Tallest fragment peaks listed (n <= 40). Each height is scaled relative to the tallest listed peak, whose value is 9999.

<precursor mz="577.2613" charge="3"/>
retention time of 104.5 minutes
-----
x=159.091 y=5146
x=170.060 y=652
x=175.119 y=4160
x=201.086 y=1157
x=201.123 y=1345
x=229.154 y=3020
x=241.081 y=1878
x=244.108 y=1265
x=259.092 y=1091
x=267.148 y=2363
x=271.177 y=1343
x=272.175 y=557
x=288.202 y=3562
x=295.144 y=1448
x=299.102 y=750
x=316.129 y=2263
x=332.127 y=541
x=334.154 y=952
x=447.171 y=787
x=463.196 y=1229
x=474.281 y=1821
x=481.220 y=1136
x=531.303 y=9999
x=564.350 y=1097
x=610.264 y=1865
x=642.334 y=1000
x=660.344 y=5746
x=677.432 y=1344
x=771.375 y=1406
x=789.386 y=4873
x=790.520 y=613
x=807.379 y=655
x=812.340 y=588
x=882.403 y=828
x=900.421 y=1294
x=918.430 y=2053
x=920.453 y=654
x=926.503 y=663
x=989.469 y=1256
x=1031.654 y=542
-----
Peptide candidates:
#1 FFWEMAEEEGWIR: firm
Monoisotopic mass: 1728.7606 Da | Intensity explained: 83% | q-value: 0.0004 | Species: Rattus norvegicus | Observed mass: 1728.762 Da
Peak labels: 159.091 (imm W), 175.119 (y_1), 201.086 (int AE), 241.081 (int EE-H2O), 244.108 (int GW), 259.092 (int EE), 267.148 (a_2), 271.177 (y_2-NH3), 288.202 (y_2), 295.144 (b_2), 316.129 (int WE), 332.127 (int EMA), 334.154 (int FW), 447.171 (int WEM), 463.196 (int FWE), 474.281 (y_3), 481.220 (b_3), 531.303 (y_4), 610.264 (b_4), 642.334 (y_5-H2O), 660.344 (y_5), 771.375 (y_6-H2O), 789.386 (y_6), 812.340 (b_6), 900.421 (y_7-H2O), 918.430 (y_7), 989.469 (y_8)

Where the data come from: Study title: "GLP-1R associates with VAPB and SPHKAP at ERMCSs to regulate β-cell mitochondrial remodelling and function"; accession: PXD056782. organism=Rattus norvegicus. Experimental condition: material: beta cell line (insulinoma cells); extract: anti-FLAG co-immunoprecipitate, on-bead tryptic digest. Digestion enzyme: trypsin. Measured on Q Exactive (HCD).